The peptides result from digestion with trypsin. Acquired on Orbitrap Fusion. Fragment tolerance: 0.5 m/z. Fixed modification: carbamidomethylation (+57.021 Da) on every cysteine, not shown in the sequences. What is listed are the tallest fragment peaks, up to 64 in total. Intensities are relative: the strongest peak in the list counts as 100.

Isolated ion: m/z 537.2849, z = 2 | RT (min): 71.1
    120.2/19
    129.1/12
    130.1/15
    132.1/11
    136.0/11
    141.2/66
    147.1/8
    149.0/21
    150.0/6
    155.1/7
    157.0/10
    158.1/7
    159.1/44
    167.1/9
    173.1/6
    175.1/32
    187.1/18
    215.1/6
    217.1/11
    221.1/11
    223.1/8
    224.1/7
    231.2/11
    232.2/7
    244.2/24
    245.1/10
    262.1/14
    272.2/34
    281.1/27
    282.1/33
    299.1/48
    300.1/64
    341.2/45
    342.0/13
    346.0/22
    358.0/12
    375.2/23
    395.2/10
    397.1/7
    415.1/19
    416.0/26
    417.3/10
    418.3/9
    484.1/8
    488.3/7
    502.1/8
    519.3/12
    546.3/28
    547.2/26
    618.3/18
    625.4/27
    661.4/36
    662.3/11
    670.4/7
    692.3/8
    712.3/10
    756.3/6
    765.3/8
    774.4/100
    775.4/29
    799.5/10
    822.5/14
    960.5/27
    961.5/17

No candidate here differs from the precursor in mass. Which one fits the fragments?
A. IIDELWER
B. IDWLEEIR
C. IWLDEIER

C. Tally of matched b and y ions: 3 for A, 5 for B and 7 for C.

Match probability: 99%
Interpreted peaks:
- 157.0: y1-H2O
- 159.1: immonium W
- 175.1: y1
- 272.2: a2
- 282.1: b2-H2O
- 300.1: b2
- 395.2: b3-H2O
- 417.3: y3
- 546.3: y4
- 661.4: y5
- 662.3: y5 iso1
- 756.3: y6-H2O
- 774.4: y6
- 775.4: y6 iso1
- 960.5: y7
- 961.5: y7 iso1